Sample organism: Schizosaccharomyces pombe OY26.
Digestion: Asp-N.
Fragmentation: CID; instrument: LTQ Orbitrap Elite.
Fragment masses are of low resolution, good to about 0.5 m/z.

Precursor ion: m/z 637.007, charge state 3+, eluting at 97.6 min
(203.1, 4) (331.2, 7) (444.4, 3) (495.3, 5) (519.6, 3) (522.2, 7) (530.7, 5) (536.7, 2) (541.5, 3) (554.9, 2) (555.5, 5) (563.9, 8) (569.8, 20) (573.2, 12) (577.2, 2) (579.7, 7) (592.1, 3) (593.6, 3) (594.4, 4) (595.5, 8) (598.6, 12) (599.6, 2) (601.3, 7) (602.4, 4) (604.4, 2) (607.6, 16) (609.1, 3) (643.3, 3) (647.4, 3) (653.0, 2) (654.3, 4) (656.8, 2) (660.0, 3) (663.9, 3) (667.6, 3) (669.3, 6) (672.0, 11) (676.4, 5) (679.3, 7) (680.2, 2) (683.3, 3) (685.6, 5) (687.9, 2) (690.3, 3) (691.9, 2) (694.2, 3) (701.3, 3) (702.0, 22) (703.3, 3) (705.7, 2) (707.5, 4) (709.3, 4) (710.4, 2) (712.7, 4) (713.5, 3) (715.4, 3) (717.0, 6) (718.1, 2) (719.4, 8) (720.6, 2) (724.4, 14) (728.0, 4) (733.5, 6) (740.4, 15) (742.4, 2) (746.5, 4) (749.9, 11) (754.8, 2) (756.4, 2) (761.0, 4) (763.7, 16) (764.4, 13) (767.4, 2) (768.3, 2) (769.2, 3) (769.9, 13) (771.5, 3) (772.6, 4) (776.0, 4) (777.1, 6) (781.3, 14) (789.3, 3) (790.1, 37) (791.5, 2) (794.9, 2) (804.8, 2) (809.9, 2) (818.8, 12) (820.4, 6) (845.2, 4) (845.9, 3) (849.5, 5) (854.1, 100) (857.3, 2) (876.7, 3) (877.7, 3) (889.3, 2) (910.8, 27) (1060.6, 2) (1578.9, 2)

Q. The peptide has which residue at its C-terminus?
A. Alanine, symbol A.

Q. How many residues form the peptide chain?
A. The peptide has 18 residues.

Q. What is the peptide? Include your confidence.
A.
* DFKGTAVVNGAFEEIKLA	99%

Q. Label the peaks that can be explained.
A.
203.1  y2
331.2  y3
444.4  y4
495.3  b10++
569.8  b16+++
573.2  y5
595.5  b12-H2O++ or y11++
598.6  y17+++
604.4  b12++
607.6  b17+++
672.0  y13-H2O++
719.4  b7
724.4  b14-H2O++
733.5  b14++
781.3  b15-H2O++ or b15-NH3++
790.1  b15++
849.5  y7
854.1  b16++
910.8  b17++
1060.6  b11
1578.9  b15

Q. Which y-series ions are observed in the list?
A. y2, y3, y4, y5, y7 and y17.

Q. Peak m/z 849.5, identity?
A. m/z 849.5 is labelled y7, which refers to the last 7 residues (FEEIKLA), charge 1+.